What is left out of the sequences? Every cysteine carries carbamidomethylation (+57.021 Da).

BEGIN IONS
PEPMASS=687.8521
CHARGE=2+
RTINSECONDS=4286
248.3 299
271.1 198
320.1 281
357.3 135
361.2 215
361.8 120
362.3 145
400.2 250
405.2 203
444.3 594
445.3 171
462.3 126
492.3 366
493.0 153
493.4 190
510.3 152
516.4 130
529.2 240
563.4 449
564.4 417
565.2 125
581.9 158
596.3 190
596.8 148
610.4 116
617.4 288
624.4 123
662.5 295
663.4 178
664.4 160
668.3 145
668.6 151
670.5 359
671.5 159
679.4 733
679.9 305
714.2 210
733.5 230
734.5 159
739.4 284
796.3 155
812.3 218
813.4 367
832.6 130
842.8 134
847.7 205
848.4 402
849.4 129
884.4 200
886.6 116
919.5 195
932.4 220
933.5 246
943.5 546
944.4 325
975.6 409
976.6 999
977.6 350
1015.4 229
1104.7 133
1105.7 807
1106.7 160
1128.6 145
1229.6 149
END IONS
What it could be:
1. AAGAEGANAVAMLTK (prob. 0.99)
Modified residues: none
Formula: C57H99N17O20S
Monoisotopic mass: 1373.6973 Da
Matched intensity: 20%
Source protein: Uncharacterized protein (AB1Y20_023415, A0AB34JFE1)
Taxon: Prymnesium parvum
Residues whose order the peaks leave open: A1-A4, G6-A7, T14-K15
Labelled peaks:
248.3	y2
271.1	b4
361.2	y3
400.2	b5
492.3	y4
510.3	b7-18
563.4	y5
662.5	y6
733.5	y7
847.7	y8
975.6	y10
1104.7	y11

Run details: The specimen is from Prymnesium parvum. Sample conditions: strain: 12B1; material: lyophilized cell pellet; extract: tryptic peptides (urea/SDS lysate). The proteins had been digested by trypsin. Run on Orbitrap Fusion, fragmented with CID. Low-resolution MS/MS; allow 0.5 m/z on fragment masses.